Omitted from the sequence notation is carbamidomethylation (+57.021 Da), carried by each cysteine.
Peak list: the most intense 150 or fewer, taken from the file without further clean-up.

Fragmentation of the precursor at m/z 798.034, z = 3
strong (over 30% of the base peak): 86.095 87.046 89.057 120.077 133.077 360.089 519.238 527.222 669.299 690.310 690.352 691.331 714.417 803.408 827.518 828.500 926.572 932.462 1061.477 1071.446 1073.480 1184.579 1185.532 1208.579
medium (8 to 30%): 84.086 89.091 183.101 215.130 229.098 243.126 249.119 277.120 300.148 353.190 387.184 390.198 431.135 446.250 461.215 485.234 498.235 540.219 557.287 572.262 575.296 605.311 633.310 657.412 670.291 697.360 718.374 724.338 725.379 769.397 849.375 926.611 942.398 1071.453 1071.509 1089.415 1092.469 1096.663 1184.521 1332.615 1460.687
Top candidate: DMTIAHLCEIFEEIN(deam)EDALK - good
Calculated monoisotopic mass: 2391.0974 Da; Intensity explained: 30%; Cleavages seen: 10 of 19; Neutral mass: 2391.080 Da; Order taken from the database: D1-I4, A5-H6, L7-C8, I14-N15, D17-K20
Ions assigned:
- 86.095: Imm-L/I
- 390.198: internal EIF
- 446.250: y4
- 461.215: b4
- 527.222: b9-H2O 2+
- 540.219: internal HLCE
- 557.287: y5-H2O
- 575.296: y5
- 669.299: b6
- 803.408: y7
- 932.462: y8
- 942.398: b8
- 1061.477: y9
- 1071.453: b9
- 1184.521: b10
- 1208.579: y10

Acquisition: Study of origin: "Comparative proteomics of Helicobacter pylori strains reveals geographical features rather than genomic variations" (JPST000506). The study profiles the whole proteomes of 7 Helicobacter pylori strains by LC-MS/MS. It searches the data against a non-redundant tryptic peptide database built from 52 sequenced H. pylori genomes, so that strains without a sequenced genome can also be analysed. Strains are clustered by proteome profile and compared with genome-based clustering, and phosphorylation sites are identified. Sample conditions: organism: Helicobacter pylori. The protein sample was treated with trypsin for digestion.